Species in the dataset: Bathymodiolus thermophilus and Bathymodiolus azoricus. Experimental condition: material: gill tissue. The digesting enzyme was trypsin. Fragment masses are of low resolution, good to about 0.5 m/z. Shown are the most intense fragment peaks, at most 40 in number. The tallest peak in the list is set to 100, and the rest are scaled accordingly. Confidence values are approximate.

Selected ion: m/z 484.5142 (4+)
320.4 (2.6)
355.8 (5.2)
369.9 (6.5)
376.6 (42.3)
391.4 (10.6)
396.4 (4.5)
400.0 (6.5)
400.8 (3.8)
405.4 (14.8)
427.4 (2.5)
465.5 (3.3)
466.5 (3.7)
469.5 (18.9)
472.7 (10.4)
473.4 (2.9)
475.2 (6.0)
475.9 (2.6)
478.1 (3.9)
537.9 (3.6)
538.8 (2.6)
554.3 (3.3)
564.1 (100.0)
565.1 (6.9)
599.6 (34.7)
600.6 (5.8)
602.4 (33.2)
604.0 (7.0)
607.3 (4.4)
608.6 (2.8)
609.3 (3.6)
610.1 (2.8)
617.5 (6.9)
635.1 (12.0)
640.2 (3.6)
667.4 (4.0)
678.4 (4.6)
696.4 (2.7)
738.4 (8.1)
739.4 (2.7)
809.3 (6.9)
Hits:
- MGHIDLAAPVAHIWYLK | 0.99
PTMs: none | Share of listed intensity explained: 64% | Cleavages seen: 6 of 16 | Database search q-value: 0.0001 | Precursor neutral mass: 1934.028 Da | Order not shown by the fragments: G2-D5, P9-I13, W14-K17
Fragment matches: y9+++ = 376.6 | b8++ or b12+++ = 405.4 | b5+ = 554.3 | y9++ = 564.1 | y10++ = 599.6 | y16+++ = 602.4 | y4+ = 609.3 | y11++ = 635.1 | b6+ = 667.4 | b7+ = 738.4 | b7+ 13C = 739.4 | b8+ = 809.3